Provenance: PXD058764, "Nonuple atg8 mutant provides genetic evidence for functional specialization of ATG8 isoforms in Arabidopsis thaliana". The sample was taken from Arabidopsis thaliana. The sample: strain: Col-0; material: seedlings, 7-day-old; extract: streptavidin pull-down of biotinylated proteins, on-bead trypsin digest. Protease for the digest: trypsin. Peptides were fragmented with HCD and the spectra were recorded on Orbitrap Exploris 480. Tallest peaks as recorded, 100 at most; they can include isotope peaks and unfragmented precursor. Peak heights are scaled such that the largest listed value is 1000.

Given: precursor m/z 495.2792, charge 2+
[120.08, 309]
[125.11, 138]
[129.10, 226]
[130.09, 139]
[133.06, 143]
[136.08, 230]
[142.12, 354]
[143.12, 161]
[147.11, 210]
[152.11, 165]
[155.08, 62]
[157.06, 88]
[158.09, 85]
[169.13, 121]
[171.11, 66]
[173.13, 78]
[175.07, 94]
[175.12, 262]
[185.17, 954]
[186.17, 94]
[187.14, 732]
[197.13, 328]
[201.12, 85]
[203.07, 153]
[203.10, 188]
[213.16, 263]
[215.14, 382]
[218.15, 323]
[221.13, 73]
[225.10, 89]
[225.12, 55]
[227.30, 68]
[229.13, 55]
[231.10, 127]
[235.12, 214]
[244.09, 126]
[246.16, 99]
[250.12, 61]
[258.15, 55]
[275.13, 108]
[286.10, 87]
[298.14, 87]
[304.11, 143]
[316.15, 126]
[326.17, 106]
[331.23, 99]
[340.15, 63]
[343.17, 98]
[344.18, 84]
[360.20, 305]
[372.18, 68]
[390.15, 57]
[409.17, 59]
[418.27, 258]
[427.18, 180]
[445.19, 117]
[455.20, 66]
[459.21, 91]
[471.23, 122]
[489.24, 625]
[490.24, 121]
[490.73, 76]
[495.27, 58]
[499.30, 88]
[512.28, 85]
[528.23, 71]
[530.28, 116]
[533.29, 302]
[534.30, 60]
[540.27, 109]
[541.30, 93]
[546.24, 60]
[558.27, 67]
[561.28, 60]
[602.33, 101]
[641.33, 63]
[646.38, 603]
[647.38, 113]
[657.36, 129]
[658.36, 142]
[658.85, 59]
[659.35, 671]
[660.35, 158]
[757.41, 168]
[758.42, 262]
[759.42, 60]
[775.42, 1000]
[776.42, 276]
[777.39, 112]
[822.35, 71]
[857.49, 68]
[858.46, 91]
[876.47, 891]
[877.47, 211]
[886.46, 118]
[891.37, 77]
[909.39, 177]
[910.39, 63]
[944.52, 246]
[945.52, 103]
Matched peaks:
mz,ion
775.42,y7
876.47,y8
187.14,a2
646.38,y6
215.14,b2
197.13,b2-18
218.15,y2
533.29,y5
776.42,y7 13C
418.27,y4
129.10,y1-18
877.47,y8 13C
147.11,y1
757.41,y7-18
130.09,y1-17
316.15,LDS internal
445.19,ELDS internal
647.38,y6 13C
326.17,b3-18
331.23,y3
858.46,y8-18
459.21,TELD internal
298.14,LDS-18 internal
201.12,y2-17
344.18,b3
534.30,y5 13C
258.15,y5-18^2+
Potential peptides:
- LTELDSIAK (prob. 99%)
Modifications: none
Formula: C43H76N10O16
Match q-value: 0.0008
Observed mass: 988.544 Da
Stretches of unproven order: none